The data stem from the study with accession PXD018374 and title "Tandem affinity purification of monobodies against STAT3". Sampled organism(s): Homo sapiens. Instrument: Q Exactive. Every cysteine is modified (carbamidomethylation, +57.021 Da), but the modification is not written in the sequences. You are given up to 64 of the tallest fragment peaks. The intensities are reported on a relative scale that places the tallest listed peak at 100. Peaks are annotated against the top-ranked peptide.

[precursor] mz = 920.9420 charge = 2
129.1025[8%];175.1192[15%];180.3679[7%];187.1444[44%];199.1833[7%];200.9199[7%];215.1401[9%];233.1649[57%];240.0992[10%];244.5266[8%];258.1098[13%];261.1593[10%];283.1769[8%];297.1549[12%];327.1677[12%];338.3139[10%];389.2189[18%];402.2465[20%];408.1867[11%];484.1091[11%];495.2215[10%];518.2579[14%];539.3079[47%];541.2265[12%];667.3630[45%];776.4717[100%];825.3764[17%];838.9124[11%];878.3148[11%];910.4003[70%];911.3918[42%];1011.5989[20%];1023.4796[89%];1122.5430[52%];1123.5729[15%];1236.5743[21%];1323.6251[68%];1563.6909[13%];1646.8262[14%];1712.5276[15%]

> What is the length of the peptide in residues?
Peptide length = 14 residues.

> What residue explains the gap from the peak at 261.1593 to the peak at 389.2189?
The peaks are 128.0596 apart, matching glutamine (Q) with residue mass 128.0586.

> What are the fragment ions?
mz,ion
175.1192,y1 +R
402.2465,y3 +NL
539.3079,y4 +H
667.3630,y5 +Q
910.4003,y6 +Y[+79.9663]
1023.4796,y7 +L
1122.5430,y8 +V
1236.5743,y9 +N
1323.6251,y10 +S
261.1593,b2 +FL
389.2189,b3 +Q
518.2579,b4 +E
1563.6909,y12-NH3
825.3764,b13-NH3++
233.1649,a2
240.0992,internal-QE-H2O
258.1098,internal-QE
911.3918,y6 isotope

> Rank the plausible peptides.
FLQESNVLY[+79.9663]QHNLR (99%)